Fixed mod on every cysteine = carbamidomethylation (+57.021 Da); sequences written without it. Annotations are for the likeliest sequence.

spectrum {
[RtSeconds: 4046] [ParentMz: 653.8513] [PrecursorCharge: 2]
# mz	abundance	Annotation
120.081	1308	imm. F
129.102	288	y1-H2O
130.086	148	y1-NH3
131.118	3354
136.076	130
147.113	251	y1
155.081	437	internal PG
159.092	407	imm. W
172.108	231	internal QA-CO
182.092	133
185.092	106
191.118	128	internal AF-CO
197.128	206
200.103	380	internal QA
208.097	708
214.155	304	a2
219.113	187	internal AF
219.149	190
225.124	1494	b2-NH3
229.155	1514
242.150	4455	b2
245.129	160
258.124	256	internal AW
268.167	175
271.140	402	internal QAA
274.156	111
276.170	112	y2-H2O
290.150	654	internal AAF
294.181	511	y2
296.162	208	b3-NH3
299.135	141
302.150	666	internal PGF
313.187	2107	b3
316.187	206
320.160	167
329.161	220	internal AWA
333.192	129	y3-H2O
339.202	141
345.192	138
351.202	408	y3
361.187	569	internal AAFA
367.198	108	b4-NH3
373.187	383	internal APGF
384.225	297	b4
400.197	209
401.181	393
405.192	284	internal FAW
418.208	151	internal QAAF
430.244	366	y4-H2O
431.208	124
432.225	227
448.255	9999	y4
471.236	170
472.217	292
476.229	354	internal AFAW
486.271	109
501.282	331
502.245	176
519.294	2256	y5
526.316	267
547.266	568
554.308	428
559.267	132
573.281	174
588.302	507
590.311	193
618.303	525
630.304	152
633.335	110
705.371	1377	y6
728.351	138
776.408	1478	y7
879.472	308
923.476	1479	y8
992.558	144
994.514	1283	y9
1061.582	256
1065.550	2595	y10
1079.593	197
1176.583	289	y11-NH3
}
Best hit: LQAAFAWAPGFK
How sure: very strong, 99%
Alternative assignments: none found
Chemical formula: C65H91N15O14; Intensity explained: 74%; Bonds covered: 10 of 11; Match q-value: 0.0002; Precursor neutral mass: 1305.688 Da; Order taken from the database: L1-Q2

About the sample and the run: Proteins were digested with trypsin. The instrument in this experiment was Orbitrap Exploris 480; ions were fragmented by HCD.